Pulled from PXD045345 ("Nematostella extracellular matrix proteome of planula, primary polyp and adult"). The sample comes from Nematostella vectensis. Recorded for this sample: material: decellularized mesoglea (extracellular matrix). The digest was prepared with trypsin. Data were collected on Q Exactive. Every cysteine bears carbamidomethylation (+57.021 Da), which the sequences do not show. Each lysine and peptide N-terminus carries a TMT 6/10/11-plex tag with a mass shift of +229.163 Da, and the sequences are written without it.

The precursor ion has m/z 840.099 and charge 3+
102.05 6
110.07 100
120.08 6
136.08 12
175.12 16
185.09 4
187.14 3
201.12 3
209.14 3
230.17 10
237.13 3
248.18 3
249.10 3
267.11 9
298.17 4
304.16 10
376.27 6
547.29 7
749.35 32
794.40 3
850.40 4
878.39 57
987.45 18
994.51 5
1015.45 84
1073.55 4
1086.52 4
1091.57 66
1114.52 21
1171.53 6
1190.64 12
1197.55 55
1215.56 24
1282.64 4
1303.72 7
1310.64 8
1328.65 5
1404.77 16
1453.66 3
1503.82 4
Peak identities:
* 102.05 = immonium E
* 110.07 = immonium H
* 120.08 = immonium F
* 175.12 = y1
* 185.09 = int. PS
* 201.12 = int. VT
* 209.14 = int. HV-CO
* 230.17 = intact tag
* 237.13 = int. HV
* 249.10 = int. EH-H2O
* 267.11 = int. EH
* 298.17 = int. PSL
* 304.16 = y2
* 547.29 = b3
* 749.35 = b5
* 794.40 = y6
* 850.40 = a6
* 878.39 = b6
* 987.45 = a7
* 994.51 = y8
* 1015.45 = b7
* 1073.55 = y9-H2O
* 1086.52 = a8
* 1091.57 = y9
* 1114.52 = b8
* 1190.64 = y10
* 1197.55 = b9-H2O
* 1215.56 = b9
* 1303.72 = y11
* 1310.64 = b10-H2O
* 1328.65 = b10
* 1404.77 = y12
Match: TTDSDEHVTLVPSLLTFEER
Probability: 99%
Modified residues: only the fixed ones
Chemical formula: C107[13C]4H177N26[15N]O39
Explained intensity: 94%
Source protein: Nudix hydrolase domain-containing protein (NEMVEDRAFT_v1g80173, A7RFF7)
Position in protein: 63-82
Precursor neutral mass: 2517.275 Da
Residues the ladder does not order: T1-D3, S4-D5, S13-L14, L15-E18